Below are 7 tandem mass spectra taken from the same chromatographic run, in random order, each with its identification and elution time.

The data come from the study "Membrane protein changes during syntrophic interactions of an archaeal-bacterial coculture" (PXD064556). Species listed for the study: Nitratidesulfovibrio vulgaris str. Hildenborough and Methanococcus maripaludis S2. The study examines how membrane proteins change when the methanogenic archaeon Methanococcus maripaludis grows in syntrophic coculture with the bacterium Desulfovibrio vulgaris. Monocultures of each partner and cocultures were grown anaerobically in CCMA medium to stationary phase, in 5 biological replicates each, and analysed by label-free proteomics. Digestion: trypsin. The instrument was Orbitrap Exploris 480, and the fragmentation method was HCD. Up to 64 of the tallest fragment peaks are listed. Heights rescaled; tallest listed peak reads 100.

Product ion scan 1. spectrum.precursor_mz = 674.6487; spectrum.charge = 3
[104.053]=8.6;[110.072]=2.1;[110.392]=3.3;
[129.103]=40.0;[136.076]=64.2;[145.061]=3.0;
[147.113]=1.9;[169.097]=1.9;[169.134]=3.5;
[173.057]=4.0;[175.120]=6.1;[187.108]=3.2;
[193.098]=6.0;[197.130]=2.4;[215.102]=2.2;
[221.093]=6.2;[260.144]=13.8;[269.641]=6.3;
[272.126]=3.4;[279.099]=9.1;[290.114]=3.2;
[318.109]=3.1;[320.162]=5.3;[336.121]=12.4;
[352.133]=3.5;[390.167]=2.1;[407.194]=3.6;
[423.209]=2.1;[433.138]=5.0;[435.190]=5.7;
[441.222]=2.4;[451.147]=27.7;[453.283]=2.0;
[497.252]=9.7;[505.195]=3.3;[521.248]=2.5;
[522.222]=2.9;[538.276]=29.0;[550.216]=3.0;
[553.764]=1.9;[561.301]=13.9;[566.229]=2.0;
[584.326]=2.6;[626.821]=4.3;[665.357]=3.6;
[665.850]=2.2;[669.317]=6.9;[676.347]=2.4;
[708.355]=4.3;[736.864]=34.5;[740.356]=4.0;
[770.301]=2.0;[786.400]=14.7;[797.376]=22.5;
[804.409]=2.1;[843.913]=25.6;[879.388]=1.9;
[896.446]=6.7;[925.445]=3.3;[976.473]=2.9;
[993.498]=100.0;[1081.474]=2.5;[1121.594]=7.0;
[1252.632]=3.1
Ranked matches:
1. DGYDVGYMKPVGAMPHER | 0.99
Matched peaks: 104.053 -> immonium M; 110.072 -> immonium H; 136.076 -> immonium Y; 145.061 -> a2; 169.134 -> PV-CO internal; 173.057 -> b2; 175.120 -> y1; 187.108 -> DV-CO internal; 193.098 -> GY-CO internal; 197.130 -> PV internal; 215.102 -> DV internal; 221.093 -> GY internal; 260.144 -> MK internal; 269.641 -> y4^2; 272.126 -> DVG internal; 279.099 -> YD internal; 318.109 -> b3-H2O; 320.162 -> VGY internal; 336.121 -> b3; 352.133 -> GYM internal; 423.209 -> y3-H2O; 433.138 -> b4-H2O; 435.190 -> GYDV internal; 441.222 -> y3; 451.147 -> b4; 497.252 -> y9^2; 521.248 -> y4-NH3; 522.222 -> a5; 538.276 -> y4; 550.216 -> b5; 561.301 -> y10^2; 626.821 -> y11^2; 669.317 -> y5; 708.355 -> y12^2; 736.864 -> y13^2; 740.356 -> y6; 770.301 -> b7; 786.400 -> y14^2; 797.376 -> y7; 843.913 -> y15^2; 896.446 -> y8; 925.445 -> y16^2; 976.473 -> y9-NH3; 993.498 -> y9; 1121.594 -> y10; 1252.632 -> y11
Elution time: 22.9 minutes

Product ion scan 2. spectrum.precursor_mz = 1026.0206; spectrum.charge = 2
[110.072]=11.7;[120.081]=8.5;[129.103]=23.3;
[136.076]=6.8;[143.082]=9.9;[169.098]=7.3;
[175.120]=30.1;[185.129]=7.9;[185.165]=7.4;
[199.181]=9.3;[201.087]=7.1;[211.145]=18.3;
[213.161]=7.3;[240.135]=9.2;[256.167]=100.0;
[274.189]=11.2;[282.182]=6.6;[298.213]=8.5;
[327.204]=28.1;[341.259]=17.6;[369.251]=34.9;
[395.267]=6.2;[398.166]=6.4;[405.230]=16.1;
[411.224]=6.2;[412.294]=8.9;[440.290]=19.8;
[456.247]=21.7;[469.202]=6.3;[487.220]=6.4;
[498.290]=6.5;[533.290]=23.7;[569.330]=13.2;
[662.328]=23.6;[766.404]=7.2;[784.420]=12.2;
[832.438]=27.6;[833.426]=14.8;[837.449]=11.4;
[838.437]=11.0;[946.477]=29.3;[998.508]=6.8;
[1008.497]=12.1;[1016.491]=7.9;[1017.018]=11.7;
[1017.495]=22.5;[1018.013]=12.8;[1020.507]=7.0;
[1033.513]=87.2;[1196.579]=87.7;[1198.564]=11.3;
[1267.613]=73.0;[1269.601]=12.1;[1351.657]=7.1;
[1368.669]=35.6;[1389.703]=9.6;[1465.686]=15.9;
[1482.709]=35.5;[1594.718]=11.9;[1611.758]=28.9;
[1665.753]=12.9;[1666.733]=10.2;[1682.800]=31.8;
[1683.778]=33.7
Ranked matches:
1. AALIAENTAYSNGLEQMVR | 0.99
Matched peaks: 136.076 -> immonium Y; 143.082 -> b2; 175.120 -> y1; 185.129 -> AL internal; 201.087 -> AE internal; 256.167 -> b3; 274.189 -> y2; 298.213 -> ALI internal; 369.251 -> b4; 405.230 -> y3; 412.294 -> a5; 440.290 -> b5; 533.290 -> y4; 569.330 -> b6; 662.328 -> y5; 766.404 -> b8-H2O; 784.420 -> b8; 832.438 -> y7; 837.449 -> b9-H2O; 838.437 -> b9-NH3; 946.477 -> y8; 1016.491 -> y9-NH3; 1017.018 -> prec-H2O^2; 1017.495 -> prec-NH3^2; 1033.513 -> y9; 1196.579 -> y10; 1267.613 -> y11; 1368.669 -> y12; 1389.703 -> b14; 1465.686 -> y13-NH3; 1482.709 -> y13; 1594.718 -> y14-NH3; 1611.758 -> y14; 1665.753 -> y15-NH3; 1682.800 -> y15
Elution time: 33.0 minutes

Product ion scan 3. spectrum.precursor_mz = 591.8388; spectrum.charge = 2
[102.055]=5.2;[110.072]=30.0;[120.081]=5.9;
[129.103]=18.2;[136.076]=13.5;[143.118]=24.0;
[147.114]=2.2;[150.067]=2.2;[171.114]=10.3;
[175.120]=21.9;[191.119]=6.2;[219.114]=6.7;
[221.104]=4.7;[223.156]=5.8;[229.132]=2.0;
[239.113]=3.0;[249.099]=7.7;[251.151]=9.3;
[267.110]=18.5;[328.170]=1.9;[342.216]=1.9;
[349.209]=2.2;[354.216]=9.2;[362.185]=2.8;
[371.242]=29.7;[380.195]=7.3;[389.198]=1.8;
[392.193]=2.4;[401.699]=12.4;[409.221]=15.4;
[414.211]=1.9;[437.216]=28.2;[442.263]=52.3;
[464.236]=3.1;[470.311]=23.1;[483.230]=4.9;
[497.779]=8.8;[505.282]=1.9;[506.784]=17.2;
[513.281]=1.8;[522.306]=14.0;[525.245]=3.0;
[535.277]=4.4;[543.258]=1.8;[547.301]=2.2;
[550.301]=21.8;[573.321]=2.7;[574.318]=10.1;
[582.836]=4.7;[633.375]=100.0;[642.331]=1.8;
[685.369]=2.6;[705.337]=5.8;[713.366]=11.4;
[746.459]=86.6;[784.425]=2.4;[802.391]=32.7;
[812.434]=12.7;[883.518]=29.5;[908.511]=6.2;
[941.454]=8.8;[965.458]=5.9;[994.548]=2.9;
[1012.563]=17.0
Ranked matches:
1. GIEHLYVPVR | 0.99
Matched peaks: 102.055 -> immonium E; 110.072 -> immonium H; 136.076 -> immonium Y; 143.118 -> a2; 171.114 -> b2; 175.120 -> y1; 223.156 -> HL-CO internal; 239.113 -> EH-CO internal; 249.099 -> EH-H2O internal; 251.151 -> HL internal; 267.110 -> EH internal; 354.216 -> y3-NH3; 362.185 -> IEH-H2O internal; 371.242 -> y3; 380.195 -> IEH internal; 409.221 -> a4; 437.216 -> b4; 442.263 -> y7^2; 470.311 -> y4; 497.779 -> y8-H2O^2; 506.784 -> y8^2; 513.281 -> HLYV internal; 522.306 -> a5; 543.258 -> EHLY internal; 550.301 -> b5; 582.836 -> prec-H2O^2; 633.375 -> y5; 685.369 -> a6; 713.366 -> b6; 746.459 -> y6; 812.434 -> b7; 883.518 -> y7; 994.548 -> y8-H2O; 1012.563 -> y8
Elution time: 22.6 minutes

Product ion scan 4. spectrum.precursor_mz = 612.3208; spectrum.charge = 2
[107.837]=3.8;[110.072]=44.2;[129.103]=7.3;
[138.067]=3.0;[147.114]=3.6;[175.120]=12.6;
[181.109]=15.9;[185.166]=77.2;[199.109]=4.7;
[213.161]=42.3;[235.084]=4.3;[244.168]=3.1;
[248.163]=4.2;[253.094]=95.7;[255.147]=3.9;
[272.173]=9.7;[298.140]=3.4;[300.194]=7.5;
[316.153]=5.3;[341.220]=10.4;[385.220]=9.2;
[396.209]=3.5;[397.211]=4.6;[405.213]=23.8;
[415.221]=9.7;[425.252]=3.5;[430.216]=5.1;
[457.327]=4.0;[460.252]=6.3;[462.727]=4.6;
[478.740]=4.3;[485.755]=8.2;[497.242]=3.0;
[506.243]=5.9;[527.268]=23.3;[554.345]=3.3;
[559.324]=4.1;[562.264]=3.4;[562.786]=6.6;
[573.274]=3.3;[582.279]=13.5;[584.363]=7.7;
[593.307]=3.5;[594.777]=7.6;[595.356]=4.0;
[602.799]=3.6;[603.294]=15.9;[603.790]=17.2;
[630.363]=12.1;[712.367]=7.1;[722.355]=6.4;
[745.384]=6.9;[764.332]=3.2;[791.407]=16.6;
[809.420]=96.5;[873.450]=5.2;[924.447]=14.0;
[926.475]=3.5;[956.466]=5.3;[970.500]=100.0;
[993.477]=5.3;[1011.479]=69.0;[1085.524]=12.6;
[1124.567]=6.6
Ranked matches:
1. VLSDPTPEHTK | 0.99
Matched peaks: 110.072 -> immonium H; 129.103 -> y1-H2O; 147.114 -> y1; 185.166 -> a2; 199.109 -> PT internal; 213.161 -> b2; 248.163 -> y2; 298.140 -> LSD-H2O internal; 300.194 -> b3; 316.153 -> LSD internal; 385.220 -> y3; 396.209 -> y7-H2O^2; 397.211 -> b4-H2O; 405.213 -> y7^2; 415.221 -> b4; 462.727 -> y8^2; 497.242 -> y4-NH3; 506.243 -> y9^2; 562.264 -> PTPEH internal; 562.786 -> y10^2; 593.307 -> y5-H2O; 712.367 -> y6; 791.407 -> y7-H2O; 809.420 -> y7; 924.447 -> y8; 993.477 -> y9-H2O; 1011.479 -> y9; 1124.567 -> y10
Elution time: 9.2 minutes

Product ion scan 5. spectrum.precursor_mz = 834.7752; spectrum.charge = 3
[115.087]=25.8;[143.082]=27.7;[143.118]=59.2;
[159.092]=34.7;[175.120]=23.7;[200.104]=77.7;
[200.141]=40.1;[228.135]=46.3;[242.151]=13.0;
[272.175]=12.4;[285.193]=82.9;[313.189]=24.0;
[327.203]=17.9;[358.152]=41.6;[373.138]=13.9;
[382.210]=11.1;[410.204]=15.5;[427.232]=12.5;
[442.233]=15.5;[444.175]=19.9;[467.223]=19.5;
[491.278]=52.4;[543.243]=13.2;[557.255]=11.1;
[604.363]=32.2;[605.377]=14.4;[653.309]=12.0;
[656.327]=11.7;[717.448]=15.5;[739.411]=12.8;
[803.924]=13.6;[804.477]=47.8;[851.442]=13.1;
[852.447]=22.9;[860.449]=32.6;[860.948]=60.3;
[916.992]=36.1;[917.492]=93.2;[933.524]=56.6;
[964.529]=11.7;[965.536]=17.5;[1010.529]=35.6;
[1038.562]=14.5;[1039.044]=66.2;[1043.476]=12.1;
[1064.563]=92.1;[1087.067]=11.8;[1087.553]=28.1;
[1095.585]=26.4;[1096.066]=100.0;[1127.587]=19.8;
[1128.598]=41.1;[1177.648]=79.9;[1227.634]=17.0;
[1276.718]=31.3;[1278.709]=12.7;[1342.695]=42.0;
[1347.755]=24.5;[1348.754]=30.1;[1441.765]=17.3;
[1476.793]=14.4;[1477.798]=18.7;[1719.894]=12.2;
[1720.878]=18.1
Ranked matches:
1. AAGINGWINEEAVIMESLLGMKR | 0.99
Matched peaks: 115.087 -> a2; 143.082 -> b2; 159.092 -> immonium W; 175.120 -> y1; 200.104 -> b3; 200.141 -> IN-CO internal; 228.135 -> IN internal; 242.151 -> AGI internal; 285.193 -> a4; 313.189 -> b4; 358.152 -> NGW internal; 373.138 -> NEE internal; 410.204 -> b5-NH3; 427.232 -> b5; 444.175 -> NEEA internal; 467.223 -> b6-NH3; 491.278 -> y4; 604.363 -> y5; 653.309 -> b7-NH3; 717.448 -> y6; 804.477 -> y7; 851.442 -> y15-H2O^2; 860.449 -> y15^2; 860.948 -> y15^2+i; 916.992 -> y16^2; 933.524 -> y8; 1064.563 -> y9; 1177.648 -> y10; 1276.718 -> y11; 1347.755 -> y12; 1348.754 -> y12+i; 1476.793 -> y13; 1477.798 -> y13+i; 1719.894 -> y15
Elution time: 55.8 minutes

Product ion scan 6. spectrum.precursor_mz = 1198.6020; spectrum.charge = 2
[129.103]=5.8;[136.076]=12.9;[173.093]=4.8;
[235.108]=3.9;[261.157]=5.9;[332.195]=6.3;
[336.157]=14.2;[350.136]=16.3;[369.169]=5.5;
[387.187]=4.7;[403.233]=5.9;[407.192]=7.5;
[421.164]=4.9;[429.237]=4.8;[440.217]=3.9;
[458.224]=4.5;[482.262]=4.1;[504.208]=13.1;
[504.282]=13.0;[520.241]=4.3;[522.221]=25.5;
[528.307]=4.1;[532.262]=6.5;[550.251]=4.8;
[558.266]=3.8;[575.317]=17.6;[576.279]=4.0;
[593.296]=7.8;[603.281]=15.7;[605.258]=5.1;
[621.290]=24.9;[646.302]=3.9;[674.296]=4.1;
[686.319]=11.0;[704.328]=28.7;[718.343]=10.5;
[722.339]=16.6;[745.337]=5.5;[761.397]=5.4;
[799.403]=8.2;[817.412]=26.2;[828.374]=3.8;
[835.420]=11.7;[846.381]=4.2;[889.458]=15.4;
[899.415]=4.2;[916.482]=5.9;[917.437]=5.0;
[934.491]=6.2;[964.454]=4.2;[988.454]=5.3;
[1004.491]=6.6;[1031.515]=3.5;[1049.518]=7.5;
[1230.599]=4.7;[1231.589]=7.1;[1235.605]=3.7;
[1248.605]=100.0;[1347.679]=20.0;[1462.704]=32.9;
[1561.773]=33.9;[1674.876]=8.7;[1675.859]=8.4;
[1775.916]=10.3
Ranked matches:
1. TAYADVTIVDVPFDAGWATAANK | 0.99
Matched peaks: 129.103 -> y1-H2O; 136.076 -> immonium Y; 173.093 -> b2; 235.108 -> AY internal; 261.157 -> y2; 332.195 -> y3; 336.157 -> b3; 350.136 -> YAD internal; 387.187 -> ADVT internal; 403.233 -> y4; 407.192 -> b4; 429.237 -> DVTI internal; 504.208 -> b5-H2O; 504.282 -> y5; 522.221 -> b5; 575.317 -> y6; 576.279 -> y11^2; 593.296 -> a6; 603.281 -> b6-H2O; 621.290 -> b6; 674.296 -> PFDAGW internal; 704.328 -> b7-H2O; 722.339 -> b7; 761.397 -> y7; 817.412 -> b8-H2O; 835.420 -> b8; 889.458 -> y9; 916.482 -> b9-H2O; 934.491 -> b9; 1004.491 -> y10; 1031.515 -> b10-H2O; 1049.518 -> b10; 1230.599 -> y12-H2O; 1231.589 -> y12-NH3; 1248.605 -> y12; 1347.679 -> y13; 1462.704 -> y14; 1561.773 -> y15; 1775.916 -> y17
Elution time: 42.8 minutes

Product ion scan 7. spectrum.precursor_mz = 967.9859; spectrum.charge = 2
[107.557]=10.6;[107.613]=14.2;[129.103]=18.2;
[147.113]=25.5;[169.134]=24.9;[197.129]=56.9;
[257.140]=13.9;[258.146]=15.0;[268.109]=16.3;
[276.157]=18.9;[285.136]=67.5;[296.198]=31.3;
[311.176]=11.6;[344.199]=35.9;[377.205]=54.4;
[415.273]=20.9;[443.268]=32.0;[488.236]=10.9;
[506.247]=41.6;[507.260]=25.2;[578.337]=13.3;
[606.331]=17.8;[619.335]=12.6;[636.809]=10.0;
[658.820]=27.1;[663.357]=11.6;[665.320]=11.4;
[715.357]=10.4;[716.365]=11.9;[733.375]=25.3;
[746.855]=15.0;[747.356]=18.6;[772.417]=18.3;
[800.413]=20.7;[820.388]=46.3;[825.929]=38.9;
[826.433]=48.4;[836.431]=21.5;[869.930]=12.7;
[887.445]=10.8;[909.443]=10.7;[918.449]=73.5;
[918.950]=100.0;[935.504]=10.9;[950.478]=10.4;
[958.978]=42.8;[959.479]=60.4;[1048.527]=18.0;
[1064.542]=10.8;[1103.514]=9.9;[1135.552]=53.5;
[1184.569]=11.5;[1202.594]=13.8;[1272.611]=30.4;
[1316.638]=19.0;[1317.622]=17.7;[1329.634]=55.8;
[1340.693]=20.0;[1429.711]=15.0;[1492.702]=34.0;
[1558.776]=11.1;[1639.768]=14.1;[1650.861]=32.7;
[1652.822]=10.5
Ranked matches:
1. VPVFYGHSESVNIETEK | 0.99
Matched peaks: 129.103 -> y1-H2O; 147.113 -> y1; 169.134 -> a2; 197.129 -> b2; 258.146 -> y2-H2O; 276.157 -> y2; 296.198 -> b3; 344.199 -> PVF internal; 377.205 -> y3; 415.273 -> a4; 443.268 -> b4; 488.236 -> y4-H2O; 506.247 -> y4; 507.260 -> PVFY internal; 578.337 -> a5; 606.331 -> b5; 619.335 -> y5; 636.809 -> y11^2; 658.820 -> b12^2; 663.357 -> b6; 665.320 -> y12^2; 715.357 -> b13^2; 733.375 -> y6; 746.855 -> y13^2; 747.356 -> y13^2+i; 772.417 -> a7; 800.413 -> b7; 820.388 -> y14^2; 869.930 -> y15^2; 887.445 -> b8; 909.443 -> y16-H2O^2; 918.449 -> y16^2; 918.950 -> y16^2+i; 958.978 -> prec-H2O^2; 959.479 -> prec-NH3^2; 1048.527 -> y9; 1103.514 -> b10; 1135.552 -> y10; 1184.569 -> b11-H2O; 1202.594 -> b11; 1272.611 -> y11; 1316.638 -> b12; 1329.634 -> y12; 1429.711 -> b13; 1492.702 -> y13; 1639.768 -> y14
Elution time: 23.8 minutes